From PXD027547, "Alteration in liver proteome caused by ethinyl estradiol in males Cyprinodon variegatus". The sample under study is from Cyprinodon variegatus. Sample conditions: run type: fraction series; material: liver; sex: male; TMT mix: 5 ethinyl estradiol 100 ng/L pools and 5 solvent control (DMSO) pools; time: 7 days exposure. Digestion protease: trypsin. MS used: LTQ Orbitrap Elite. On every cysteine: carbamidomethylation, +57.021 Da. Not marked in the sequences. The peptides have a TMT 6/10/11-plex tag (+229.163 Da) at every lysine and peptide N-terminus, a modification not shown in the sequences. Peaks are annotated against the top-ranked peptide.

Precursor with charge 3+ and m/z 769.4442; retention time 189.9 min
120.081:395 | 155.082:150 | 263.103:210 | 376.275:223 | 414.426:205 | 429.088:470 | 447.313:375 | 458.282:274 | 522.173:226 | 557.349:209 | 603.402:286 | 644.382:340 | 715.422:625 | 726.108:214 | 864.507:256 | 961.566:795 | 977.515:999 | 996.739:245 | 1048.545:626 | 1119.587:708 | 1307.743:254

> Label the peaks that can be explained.
977.515 b7 | 961.566 y8 | 1119.587 b9 | 1048.545 b8 | 715.422 b5 | 120.081 immonium F | 447.313 y2 | 644.382 b4 | 603.402 y4 | 458.282 b2 | 864.507 y7 | 376.275 y1 | 263.103 int(FD) | 557.349 b3 | 155.082 int(PG)

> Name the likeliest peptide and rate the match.
LDVSAFDAAIIPGGFGVAK
Posterior probability: 0.99

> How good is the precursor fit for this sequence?
Expected m/z 769.4435; deviation +0.9 ppm.